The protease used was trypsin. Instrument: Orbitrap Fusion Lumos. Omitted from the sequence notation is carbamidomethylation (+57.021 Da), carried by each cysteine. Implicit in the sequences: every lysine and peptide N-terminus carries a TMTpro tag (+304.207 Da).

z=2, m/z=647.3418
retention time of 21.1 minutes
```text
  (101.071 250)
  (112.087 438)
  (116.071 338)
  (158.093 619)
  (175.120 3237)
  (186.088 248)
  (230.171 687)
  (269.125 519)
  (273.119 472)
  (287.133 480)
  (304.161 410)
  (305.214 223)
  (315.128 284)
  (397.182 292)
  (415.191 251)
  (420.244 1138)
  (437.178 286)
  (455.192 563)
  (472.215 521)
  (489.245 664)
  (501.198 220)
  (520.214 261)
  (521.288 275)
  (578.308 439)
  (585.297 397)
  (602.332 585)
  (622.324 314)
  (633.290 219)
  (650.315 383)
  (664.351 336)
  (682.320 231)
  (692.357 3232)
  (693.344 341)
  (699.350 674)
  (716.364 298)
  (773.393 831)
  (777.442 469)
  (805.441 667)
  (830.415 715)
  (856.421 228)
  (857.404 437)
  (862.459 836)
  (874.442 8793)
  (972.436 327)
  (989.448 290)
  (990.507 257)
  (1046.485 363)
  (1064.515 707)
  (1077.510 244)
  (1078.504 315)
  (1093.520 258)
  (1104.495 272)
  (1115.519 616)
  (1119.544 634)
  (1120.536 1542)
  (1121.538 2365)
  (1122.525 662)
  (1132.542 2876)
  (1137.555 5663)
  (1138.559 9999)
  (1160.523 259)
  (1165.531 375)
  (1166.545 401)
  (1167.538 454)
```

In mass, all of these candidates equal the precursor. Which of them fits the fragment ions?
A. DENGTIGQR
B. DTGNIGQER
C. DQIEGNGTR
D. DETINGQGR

B. Matches among the b and y ions: 4 for A, 15 for B, 5 for C and 4 for D.

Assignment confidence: firm, 99%
Peak annotations: imm Q at 101.071 | imm R-NH3 at 112.087 | y1-NH3 at 158.093 | y1 at 175.120 | internal-GQ at 186.088 | internal-TGN at 273.119 | y2-NH3 at 287.133 | y2 at 304.161 | whole tag at 305.214 | y3-NH3 at 415.191 | b1 at 420.244 | y4-NH3 at 472.215 | y4 at 489.245 | b2 at 521.288 | b3 at 578.308 | y5-NH3 at 585.297 | y5 at 602.332 | b4 at 692.357 | y6-NH3 at 699.350 | y6 at 716.364 | y7 at 773.393 | a5 at 777.442 | b5 at 805.441 | y8-H2O at 856.421 | y8-NH3 at 857.404 | b6 at 862.459 | y8 at 874.442 | b7 at 990.507 | b8 at 1119.544